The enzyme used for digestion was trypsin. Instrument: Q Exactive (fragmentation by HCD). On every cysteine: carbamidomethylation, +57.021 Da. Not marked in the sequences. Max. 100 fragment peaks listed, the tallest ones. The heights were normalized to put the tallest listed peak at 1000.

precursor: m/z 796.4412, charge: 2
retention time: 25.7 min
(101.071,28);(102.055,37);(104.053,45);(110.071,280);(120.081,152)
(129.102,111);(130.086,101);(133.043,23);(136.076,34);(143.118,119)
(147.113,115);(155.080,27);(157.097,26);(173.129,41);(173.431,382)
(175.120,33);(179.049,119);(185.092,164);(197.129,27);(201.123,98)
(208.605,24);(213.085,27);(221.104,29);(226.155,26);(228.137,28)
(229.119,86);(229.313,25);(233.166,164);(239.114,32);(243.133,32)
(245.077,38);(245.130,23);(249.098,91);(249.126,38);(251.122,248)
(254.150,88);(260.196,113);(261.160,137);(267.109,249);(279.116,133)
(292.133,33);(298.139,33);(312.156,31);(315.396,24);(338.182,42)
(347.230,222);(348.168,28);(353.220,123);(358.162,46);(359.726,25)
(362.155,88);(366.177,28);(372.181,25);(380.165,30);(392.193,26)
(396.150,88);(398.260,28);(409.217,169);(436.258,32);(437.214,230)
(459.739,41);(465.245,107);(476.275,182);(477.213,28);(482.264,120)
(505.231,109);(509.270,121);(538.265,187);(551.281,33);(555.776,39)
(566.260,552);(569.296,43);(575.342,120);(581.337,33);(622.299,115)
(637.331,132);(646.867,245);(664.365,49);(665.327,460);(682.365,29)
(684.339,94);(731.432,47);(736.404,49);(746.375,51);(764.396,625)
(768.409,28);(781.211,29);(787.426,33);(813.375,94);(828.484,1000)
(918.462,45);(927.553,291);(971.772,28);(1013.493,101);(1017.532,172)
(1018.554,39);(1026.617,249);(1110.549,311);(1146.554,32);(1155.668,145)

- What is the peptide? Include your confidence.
  1. GLEHEVVPGVVESLK, secure

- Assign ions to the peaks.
  y1+ (147.11); y2+ (260.20); y3+ (347.23); y4+ (476.28); y5+ (575.34); y7+ (731.43); y8+ (828.48); y9+ (927.55); y10+ (1026.62); y11+ (1155.67); y12++ (646.87); b4+ (437.21); b5+ (566.26); b6+ (665.33); b7+ (764.40); b9+ (918.46); b9++ (459.74); b10+ (1017.53); b10++ (509.27); y1-H2O+ (129.10); y1-NH3+ (130.09); b7-H2O+ (746.38); a2+ (143.12); a4+ (409.22); a5+ (538.27); a6+ (637.33); a7+ (736.40); prec-H2O++ (787.43); internal PG (155.08); internal GV (157.10); internal SL-CO (173.13); internal VP (197.13); internal SL (201.12); internal EV (229.12); internal EH-CO (239.11); internal LE (243.13); internal EH-H2O (249.10); internal VPG (254.15); internal EH (267.11); internal HEV-H2O (348.17); internal VVPG (353.22); internal HEV (366.18); internal EHE (396.15); internal HEVV (465.25); internal PGVVE (482.26); internal PGVVES (569.30); imm E (102.06); imm H (110.07)

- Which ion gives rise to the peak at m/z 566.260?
  The ion at m/z 566.260 is b5+, corresponding to the first 5 residues (GLEHE), charge 1+.